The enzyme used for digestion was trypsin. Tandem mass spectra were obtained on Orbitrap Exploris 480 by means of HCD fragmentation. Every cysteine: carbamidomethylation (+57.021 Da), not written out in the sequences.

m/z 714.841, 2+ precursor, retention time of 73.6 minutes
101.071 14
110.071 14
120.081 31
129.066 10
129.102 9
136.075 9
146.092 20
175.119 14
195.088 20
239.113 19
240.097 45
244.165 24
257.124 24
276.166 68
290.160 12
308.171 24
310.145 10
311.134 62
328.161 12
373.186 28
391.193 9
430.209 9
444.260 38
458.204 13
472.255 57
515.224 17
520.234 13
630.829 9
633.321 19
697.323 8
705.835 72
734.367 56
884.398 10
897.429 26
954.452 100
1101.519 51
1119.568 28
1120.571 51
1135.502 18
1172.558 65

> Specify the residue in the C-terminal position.
R = arginine.

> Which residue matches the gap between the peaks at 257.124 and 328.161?
Gap 71.037: alanine (A), residue mass 71.037.

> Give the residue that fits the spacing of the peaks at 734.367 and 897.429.
Gap 163.062: tyrosine (Y), residue mass 163.063.

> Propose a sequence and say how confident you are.
QQAFGYTLEDTR (prob. 0.99)

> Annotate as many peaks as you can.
[(101.071, "a1"), (120.081, "immonium F"), (136.075, "immonium Y"), (175.119, "y1"), (239.113, "b2-H2O"), (240.097, "b2-NH3"), (257.124, "b2"), (276.166, "y2"), (311.134, "b3-NH3"), (328.161, "b3"), (373.186, "y3-H2O"), (391.193, "y3"), (458.204, "b4-NH3"), (515.224, "b5-NH3"), (520.234, "y4"), (633.321, "y5"), (705.835, "parent-H2O 2+"), (734.367, "y6"), (897.429, "y7"), (954.452, "y8"), (1101.519, "y9"), (1135.502, "b10-H2O"), (1172.558, "y10")]

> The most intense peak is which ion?
At m/z 954.452: y8, corresponding to the last 8 residues (GYTLEDTR), charge 1+.

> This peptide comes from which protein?
Glutamate synthase [NADPH] large chain (gltB, Q1MBV9, Rhizobium johnstonii), residues 499 to 510 (shared; other genes: 11).

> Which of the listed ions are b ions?
b2 and b3.